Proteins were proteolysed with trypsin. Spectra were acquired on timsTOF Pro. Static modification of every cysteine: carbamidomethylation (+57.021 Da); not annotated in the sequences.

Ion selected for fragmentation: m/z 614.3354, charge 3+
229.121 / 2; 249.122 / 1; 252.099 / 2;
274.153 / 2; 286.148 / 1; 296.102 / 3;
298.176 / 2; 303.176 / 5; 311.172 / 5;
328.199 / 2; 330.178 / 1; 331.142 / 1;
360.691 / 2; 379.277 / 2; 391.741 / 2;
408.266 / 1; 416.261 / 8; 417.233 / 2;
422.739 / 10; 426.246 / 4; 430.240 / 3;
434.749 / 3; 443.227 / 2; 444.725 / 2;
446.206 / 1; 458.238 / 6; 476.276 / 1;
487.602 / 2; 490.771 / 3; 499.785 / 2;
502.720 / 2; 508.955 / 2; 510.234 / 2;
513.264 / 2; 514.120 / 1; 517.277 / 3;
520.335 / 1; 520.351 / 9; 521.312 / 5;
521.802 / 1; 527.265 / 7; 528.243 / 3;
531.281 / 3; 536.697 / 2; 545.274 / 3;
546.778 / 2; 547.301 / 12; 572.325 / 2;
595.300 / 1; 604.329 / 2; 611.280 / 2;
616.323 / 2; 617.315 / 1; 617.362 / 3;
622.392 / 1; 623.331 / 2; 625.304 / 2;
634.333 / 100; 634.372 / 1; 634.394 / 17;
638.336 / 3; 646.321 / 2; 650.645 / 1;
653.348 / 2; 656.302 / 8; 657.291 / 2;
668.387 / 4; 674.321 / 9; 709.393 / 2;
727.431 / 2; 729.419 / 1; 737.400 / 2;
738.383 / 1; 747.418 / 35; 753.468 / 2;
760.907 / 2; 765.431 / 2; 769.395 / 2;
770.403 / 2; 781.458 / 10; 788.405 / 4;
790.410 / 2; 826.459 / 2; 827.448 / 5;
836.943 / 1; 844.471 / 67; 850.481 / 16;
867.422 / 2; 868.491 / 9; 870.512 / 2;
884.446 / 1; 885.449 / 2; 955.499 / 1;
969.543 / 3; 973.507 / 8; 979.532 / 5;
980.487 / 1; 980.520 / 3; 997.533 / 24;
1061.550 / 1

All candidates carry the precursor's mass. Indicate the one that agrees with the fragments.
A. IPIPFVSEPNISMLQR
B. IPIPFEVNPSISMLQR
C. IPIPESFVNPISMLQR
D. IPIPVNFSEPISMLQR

Choice D (IPIPVNFSEPISMLQR). Totals of matched b and y ions: 6 for A, 6 for B, 9 for C and 14 for D.

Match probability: 99%
Matched peaks: 634.333 y5+, 844.471 y7+, 747.418 y6+, 997.533 b9+, 634.394 b6+, 850.481 b8-H2O+, 547.301 y4+, 422.739 y7++, 781.458 b7+, 520.351 b5+, 868.491 b8+, 973.507 y8+, 416.261 y3+, 458.238 internal-PVNF, 827.448 y7-NH3+, 311.172 internal-PVN, 303.176 y2+, 979.532 b9-H2O+, 545.274 internal-PVNFS, 617.362 b6-NH3+, 969.543 a9+, 826.459 y7-H2O+, 298.176 internal-PIS, 616.323 y5-H2O+, 274.153 y4++, 753.468 a7+, 595.300 y10-H2O++, 955.499 y8-H2O+, 286.148 y2-NH3+